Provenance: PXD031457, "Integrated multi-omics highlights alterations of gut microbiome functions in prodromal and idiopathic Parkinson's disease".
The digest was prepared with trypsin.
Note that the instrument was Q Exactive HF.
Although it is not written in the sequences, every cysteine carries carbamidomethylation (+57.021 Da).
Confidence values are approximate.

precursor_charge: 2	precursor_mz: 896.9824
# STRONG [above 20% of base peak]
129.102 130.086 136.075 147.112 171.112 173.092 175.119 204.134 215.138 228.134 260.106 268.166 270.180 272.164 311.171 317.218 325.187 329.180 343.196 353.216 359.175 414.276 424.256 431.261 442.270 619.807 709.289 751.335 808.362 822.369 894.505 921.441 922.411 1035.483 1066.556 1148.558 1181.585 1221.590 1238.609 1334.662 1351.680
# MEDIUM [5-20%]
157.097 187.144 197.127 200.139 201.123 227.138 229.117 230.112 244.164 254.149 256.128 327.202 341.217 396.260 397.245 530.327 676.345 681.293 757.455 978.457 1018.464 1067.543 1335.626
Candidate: ATIGVIGN[+0.9840]GDHNLVNIGK - 75%; alternatively something else - 25%
Explained peaks: 147.112 is y1 | 204.134 is y2 | 317.218 is y3 | 431.261 is y4 | 530.327 is y5 | 757.455 is y7 | 894.505 is y8 | 1066.556 is y10 | 1181.585 is y11 | 1238.609 is y12 | 619.807 is y12 2+ | 1351.680 is y13 | 676.345 is y13 2+ | 173.092 is b2 | 343.196 is b4 | 442.270 is b5 | 129.102 is y1-H2O | 130.086 is y1-NH3 | 1221.590 is y12-NH3 | 1334.662 is y13-NH3 | 268.166 is b3-H2O | 325.187 is b4-H2O | 424.256 is b5-H2O | 157.097 is int GV | 171.112 is int IG | 187.144 is int TI-CO | 197.127 is int TI-H2O | 200.139 is int NL-CO | 215.138 is int TI | 228.134 is int NL | 270.180 is int IGV | 327.202 is int NLV